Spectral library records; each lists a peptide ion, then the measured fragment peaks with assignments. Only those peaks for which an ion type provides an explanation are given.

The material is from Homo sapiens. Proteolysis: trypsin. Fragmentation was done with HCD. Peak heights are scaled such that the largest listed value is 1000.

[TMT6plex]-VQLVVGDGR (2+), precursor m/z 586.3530
101.0714	51 <imm(Q)>
112.0873	79 <imm(R-NH3)>
158.0924	177 <y1-NH3>
175.1191	206 <y1>
199.1445	41 <internal VV>
214.1550	102 <internal QL-CO>
215.1139	166 <y2-NH3>
230.1703	846 <whole tag>
232.1405	1000 <y2>
242.1501	114 <internal QL>
301.2433	187 <a1>
329.2390	242 <b1>
341.2183	94 <internal QLV>
387.1620	59 <y4-NH3>
404.1899	46 <y4>
429.3050	36 <a2>
457.2966	414 <b2>
486.2328	32 <y5-NH3>
503.2559	38 <y5>
542.3858	80 <a3>
570.3813	286 <b3>
641.4532	41 <a4>
669.4486	135 <b4>
715.4108	36 <y7>
843.4659	32 <y8>
Assignment confidence: 99%

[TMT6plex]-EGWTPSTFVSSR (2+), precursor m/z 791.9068
112.0873	91 <imm(R-NH3)>
120.0810	534 <imm(F)>
158.0924	144 <y1-NH3>
159.0919	165 <imm(W)>
175.1189	396 <y1>
185.0923	91 <internal PS>
230.1701	1000 <whole tag>
245.1241	108 <y2-NH3>
249.1229	89 <internal TF>
268.1290	334 <internal TPS-H2O>
286.1393	137 <internal TPS>
331.2185	317 <a1>
359.2126	389 <b1>
388.2402	97 <a2>
416.2347	309 <b2>
433.2087	117 <internal PSTF>
574.3176	210 <a3>
595.3206	76 <y5>
602.3135	273 <b3>
675.3665	133 <a4>
703.3610	287 <b4>
880.4517	174 <y8>
970.4801	167 <b7-H2O>
Assignment confidence: 99%

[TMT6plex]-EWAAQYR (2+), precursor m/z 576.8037
112.0869	169 <imm(R-NH3)>
136.0756	622 <imm(Y)>
158.0923	448 <y1-NH3>
159.0917	238 <imm(W)>
175.1189	846 <y1>
200.1031	99 <internal AQ>
230.1702	679 <whole tag>
258.1237	148 <internal WA>
264.1339	39 <internal QY-CO>
271.1400	62 <internal AAQ>
292.1290	39 <internal QY>
321.1558	314 <y2-NH3>
329.1611	79 <internal WAA>
331.2179	314 <a1>
338.1822	108 <y2>
359.2129	509 <b1>
449.2146	79 <y3-NH3>
457.2203	47 <internal WAAQ>
466.2390	63 <y3>
517.2970	121 <a2>
520.2527	69 <y4-NH3>
537.2775	141 <y4>
545.2922	442 <b2>
567.7947	61 <precursor-H2O(2+)>
588.3337	142 <a3>
591.2875	50 <y5-NH3>
608.3148	218 <y5>
616.3293	1000 <b3>
659.3719	110 <a4>
687.3665	798 <b4>
777.3699	70 <y6-NH3>
787.4316	161 <a5>
794.3940	680 <y6>
815.4249	467 <b5>
Assignment confidence: 99%